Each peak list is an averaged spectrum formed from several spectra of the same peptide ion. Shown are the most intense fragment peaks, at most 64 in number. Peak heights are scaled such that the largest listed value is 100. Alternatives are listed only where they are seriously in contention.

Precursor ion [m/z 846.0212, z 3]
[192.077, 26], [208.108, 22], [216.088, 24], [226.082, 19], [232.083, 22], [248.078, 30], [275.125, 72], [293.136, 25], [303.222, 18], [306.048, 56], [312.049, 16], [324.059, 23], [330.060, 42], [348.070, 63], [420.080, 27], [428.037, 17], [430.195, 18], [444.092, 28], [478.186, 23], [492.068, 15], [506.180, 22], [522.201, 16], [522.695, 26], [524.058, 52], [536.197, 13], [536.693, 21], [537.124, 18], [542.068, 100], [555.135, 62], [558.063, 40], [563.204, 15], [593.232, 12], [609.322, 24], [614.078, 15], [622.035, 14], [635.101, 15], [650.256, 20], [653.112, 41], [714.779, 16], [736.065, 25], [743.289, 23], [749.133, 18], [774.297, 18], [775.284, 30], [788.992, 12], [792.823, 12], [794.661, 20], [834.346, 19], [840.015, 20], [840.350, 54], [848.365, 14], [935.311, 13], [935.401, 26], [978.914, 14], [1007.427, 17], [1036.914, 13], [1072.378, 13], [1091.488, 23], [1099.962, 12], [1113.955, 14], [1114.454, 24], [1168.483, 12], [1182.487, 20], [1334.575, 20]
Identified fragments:
- y2 +HH, 293.136
- y3 +H, 430.195
- y7, 848.365
- y8 +S, 935.401
- y10 +GV, 1091.488
- y12 +NE, 1334.575
- y17++, 978.914
- y18++ +G, 1007.427
- y2-H2O, 275.125
- b2-H2O, 208.108
- b4-NH3, 506.180
- b5-NH3, 563.204
- b7-H2O, 774.297
- b7-NH3, 775.284
- b8-NH3, 935.311
- b9-NH3, 1072.378
- b9-H2O++, 536.197
- b9-NH3++, 536.693
- b10-NH3++, 593.232
- b11-NH3++, 650.256
- b12-NH3++, 714.779
- b13-NH3++, 743.289
- b14-NH3++, 792.823
- b20-NH3++, 1113.955
- b21-NH3++, 1182.487
- parent-H2O+++, 840.015
- parent-NH3+++, 840.350
- b20-NH3++ M+1, 1114.454
Peptide candidates: {"QPC(cam)HGPDC(cam)HLNEGVSGHSHHHH": "90%"}
Modified residues: carbamidomethylation on C3 and carbamidomethylation on C8
Formula: C103H146N40O33S2
Matched intensity: 38%
Protein: Zinc transporter ZitB (zitB, P75757)
Position in protein: 292-313
Residues whose order the peaks leave open: Q1-H4, P6-L10, N11-E12, G13-V14, G16-H19

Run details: Taxonomy: Escherichia coli. Fragmentation: HCD.